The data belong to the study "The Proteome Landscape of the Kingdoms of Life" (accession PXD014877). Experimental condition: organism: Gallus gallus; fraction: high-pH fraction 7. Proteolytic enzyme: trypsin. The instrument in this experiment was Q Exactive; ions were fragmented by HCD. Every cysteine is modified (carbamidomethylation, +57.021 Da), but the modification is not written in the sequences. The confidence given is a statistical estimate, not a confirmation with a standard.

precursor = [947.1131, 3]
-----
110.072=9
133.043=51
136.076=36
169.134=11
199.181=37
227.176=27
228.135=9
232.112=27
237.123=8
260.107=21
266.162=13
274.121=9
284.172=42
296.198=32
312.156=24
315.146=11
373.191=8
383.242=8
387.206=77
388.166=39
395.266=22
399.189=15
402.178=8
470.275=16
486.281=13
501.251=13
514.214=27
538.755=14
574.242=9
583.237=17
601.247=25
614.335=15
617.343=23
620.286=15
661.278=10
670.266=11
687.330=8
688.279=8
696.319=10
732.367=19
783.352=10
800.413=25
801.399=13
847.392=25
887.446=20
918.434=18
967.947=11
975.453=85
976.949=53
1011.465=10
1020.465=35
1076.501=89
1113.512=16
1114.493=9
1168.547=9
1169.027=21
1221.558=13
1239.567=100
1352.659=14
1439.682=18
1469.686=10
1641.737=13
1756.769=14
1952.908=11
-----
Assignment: LLCVQWSPVDSDSIYTGADDFSVHK
Confidence in the match: 0.99
Explained intensity: 86%
Observed mass: 2838.317 Da
Labelled peaks: {"Imm-H": 110.07, "Imm-C(cam)": 133.04, "Imm-Y": 136.08, "a2": 199.18, "b2": 227.18, "internal VQ": 228.14, "internal CV-CO": 232.11, "internal CV": 260.11, "y2-H2O": 266.16, "internal LC": 274.12, "y2": 284.17, "internal PVD": 312.16, "internal QW": 315.15, "internal LCV": 373.19, "y3": 383.24, "b3": 387.21, "internal CVQ": 388.17, "internal SPVD": 399.19, "internal QWS": 402.18, "y4": 470.28, "internal LCVQ": 501.25, "internal PVDSD": 514.21, "y10^2": 538.76, "internal CVQW": 574.24, "internal PVDSDS": 601.25, "b5": 614.34, "y5": 617.34, "y11^2": 620.29, "y6": 732.37, "b6": 800.41, "y7": 847.39, "b7": 887.45, "y8": 918.43, "y18-H2O^2": 967.95, "y9": 975.45, "y18^2": 976.95, "y19-H2O^2": 1011.47, "y19^2": 1020.47, "y10": 1076.50, "y20^2": 1113.51, "y21-NH3^2": 1169.03, "y11-H2O": 1221.56, "y11": 1239.57, "y12": 1352.66, "y13": 1439.68, "b13-H2O": 1469.69, "y15": 1641.74, "y16": 1756.77}